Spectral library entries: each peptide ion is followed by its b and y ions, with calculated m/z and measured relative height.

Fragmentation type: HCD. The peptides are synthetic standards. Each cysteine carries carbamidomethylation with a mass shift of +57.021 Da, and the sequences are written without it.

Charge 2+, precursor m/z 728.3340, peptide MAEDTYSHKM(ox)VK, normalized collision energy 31
147.1128; 300 (y1) / 203.0849; 999 (b2) / 246.1812; 200 (y2) / 332.1275; 310 (b3) / 393.2166; 360 (y3) / 447.1544; 360 (b4) / 454.7366; 80 (y7(2+)) / 505.2604; 210 (y8(2+)) / 521.3116; 310 (y4) / 548.2021; 140 (b5) /
562.7739; 290 (y9(2+)) / 605.7470; 70 (b10(2+)) / 627.2952; 689 (y10(2+)) / 655.2812; 160 (b11(2+)) / 658.3705; 250 (y5) / 662.8137; 669 (y11(2+)) / 745.4025; 629 (y6) / 798.2974; 100 (b7) / 908.4658; 410 (y7) / 935.3564; 80 (b8) /
1009.5135; 330 (y8) / 1063.4513; 290 (b9) / 1124.5405; 290 (y9) / 1253.5830; 280 (y10) / 1309.5552; 70 (b11) / 1324.6201; 90 (y11)

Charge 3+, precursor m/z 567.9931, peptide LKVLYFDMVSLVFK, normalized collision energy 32
147.1128; 130 (y1) / 242.1863; 80 (b2) / 294.1812; 450 (y2) / 341.2547; 80 (b3) / 346.7207; 30 (y6(2+)) / 393.2496; 170 (y3) / 440.2524; 30 (b7(2+)) / 454.3388; 80 (b4) / 506.3337; 120 (y4) / 593.3657; 999 (y5) /
617.4021; 170 (b5) / 692.4341; 579 (y6) / 764.4705; 30 (b6) / 823.4746; 240 (y7) / 879.4974; 360 (b7) / 938.5016; 270 (y8) / 1010.5380; 170 (b8)

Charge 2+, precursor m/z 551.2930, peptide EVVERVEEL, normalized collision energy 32
132.1019; 260 (y1) / 229.1183; 220 (b2) / 261.1445; 30 (y2) / 307.1689; 20 (b5(2+)) / 328.1867; 10 (b3) / 613.3304; 130 (b5) / 645.3566; 170 (y5) / 712.3988; 40 (b6) / 774.3992; 430 (y6) / 841.4414; 150 (b7) /
873.4677; 999 (y7) / 970.4840; 100 (b8) / 972.5360; 40 (y8)

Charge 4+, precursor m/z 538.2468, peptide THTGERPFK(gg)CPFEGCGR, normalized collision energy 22
175.1190; 30 (y1) / 232.1404; 30 (y2) / 239.1139; 410 (b2) / 340.1616; 40 (b3) / 341.6670; 40 (b6(2+)) / 392.1711; 50 (y3) / 411.6818; 240 (y7(2+)) / 443.5437; 160 (b10(3+)) / 449.1925; 889 (y4) / 475.8946; 80 (b11(3+)) /
490.2202; 40 (y11(3+)) / 524.9174; 739 (b12(3+)) / 567.9316; 679 (b13(3+)) / 578.2351; 999 (y5) / 586.9387; 80 (b14(3+)) / 604.2753; 90 (y14(3+)) / 637.9578; 599 (y15(3+)) / 664.8118; 250 (b10(2+)) / 713.3383; 70 (b11(2+)) / 725.3035; 80 (y6) /
734.8267; 70 (y11(2+)) / 786.8724; 110 (b12(2+)) / 822.3563; 140 (y7)

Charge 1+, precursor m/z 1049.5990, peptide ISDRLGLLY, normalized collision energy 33
201.1234; 20 (b2) / 295.1652; 50 (y2) / 316.1503; 20 (b3) / 472.2514; 370 (b4) / 578.3548; 20 (y5) / 585.3355; 60 (b5) / 642.3569; 50 (b6) / 734.4559; 999 (y6) / 755.4410; 160 (b7) / 849.4828; 90 (y7) /
868.5251; 400 (b8) / 936.5149; 30 (y8)

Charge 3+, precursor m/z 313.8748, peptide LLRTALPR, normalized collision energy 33
136.5895; 20 (y2(2+)) / 175.1190; 799 (y1) / 272.1717; 719 (y2) / 357.2245; 200 (y6(2+)) / 383.2765; 120 (b3) / 385.2558; 100 (y3) / 413.7665; 999 (y7(2+)) / 484.3242; 120 (b4) / 555.3613; 420 (b5) / 557.3406; 390 (y5)